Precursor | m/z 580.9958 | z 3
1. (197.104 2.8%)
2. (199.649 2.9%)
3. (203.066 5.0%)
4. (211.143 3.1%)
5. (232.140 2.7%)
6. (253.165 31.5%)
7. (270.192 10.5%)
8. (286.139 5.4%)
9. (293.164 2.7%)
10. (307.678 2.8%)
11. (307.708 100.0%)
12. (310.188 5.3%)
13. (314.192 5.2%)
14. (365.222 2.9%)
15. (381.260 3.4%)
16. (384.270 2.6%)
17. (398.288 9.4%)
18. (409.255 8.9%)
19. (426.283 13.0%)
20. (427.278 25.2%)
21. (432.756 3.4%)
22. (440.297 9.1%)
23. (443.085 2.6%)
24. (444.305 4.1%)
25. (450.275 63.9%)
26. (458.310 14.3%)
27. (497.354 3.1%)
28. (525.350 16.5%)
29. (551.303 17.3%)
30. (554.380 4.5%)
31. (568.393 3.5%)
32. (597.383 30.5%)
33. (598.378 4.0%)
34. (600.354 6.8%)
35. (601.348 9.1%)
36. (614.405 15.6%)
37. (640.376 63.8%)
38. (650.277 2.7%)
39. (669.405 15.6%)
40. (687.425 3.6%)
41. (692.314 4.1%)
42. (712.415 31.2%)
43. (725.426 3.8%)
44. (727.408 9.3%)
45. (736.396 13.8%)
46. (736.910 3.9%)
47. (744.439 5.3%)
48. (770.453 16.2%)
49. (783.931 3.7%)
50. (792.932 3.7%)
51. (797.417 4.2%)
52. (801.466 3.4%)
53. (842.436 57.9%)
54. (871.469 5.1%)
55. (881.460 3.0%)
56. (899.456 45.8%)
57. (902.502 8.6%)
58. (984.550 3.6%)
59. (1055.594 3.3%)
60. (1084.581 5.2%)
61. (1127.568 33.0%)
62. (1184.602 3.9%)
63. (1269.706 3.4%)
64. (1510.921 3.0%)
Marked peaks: 444.305 -> y3 +LRR, 614.405 -> y5 +GL, 307.708 -> y5^2, 365.222 -> y6^2 +D, 450.275 -> y8^2 +GL, 551.303 -> y10^2 +SD, 736.396 -> y14^2, 270.192 -> b2 +LR, 426.283 -> b4 +GV, 525.350 -> b5 +V, 640.376 -> b6 +D, 727.408 -> b7 +S, 842.436 -> b8 +D, 899.456 -> b9 +G, 1127.568 -> b11 +LD, 783.931 -> b15^2, 314.192 -> y2-17, 427.278 -> y3-17, 597.383 -> y5-17, 712.415 -> y6-17, 1084.581 -> y10-17, 253.165 -> b2-17, 310.188 -> b3-17, 409.255 -> b4-17, 398.288 -> a4, 497.354 -> a5, 203.066 -> DS internal, 286.139 -> DGL internal, 440.297 -> GLLR internal
ID: LRGVVDSDGLDGLLRR (very strong)
Mods: none; Calculated monoisotopic mass: 1739.9642 Da; Precursor mass error: +0.8 ppm; Cleavages seen: 11 of 15; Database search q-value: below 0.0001; Source protein: Uncharacterized protein (LMXM_14_1220, E9APW9); Location: 433-448; Precursor neutral mass: 1739.966 Da; Order not fixed by the main ion series: L1-R2, G3-V4, G12-L13, L14-R15

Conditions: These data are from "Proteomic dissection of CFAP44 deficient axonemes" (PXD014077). Sample origin: Leishmania mexicana MHOM/GT/2001/U1103. Sample conditions: strain: MHOM/GT/2001/U1103 Cas9 T7; material: flagellar skeletons (axonemes) of promastigotes; genotype: parental (Cas9 T7); extract: detergent- and salt-insoluble flagellar skeleton fraction. Peptides were produced with trypsin as the protease. The fragmentation method was HCD, and the measurements were made on Q Exactive.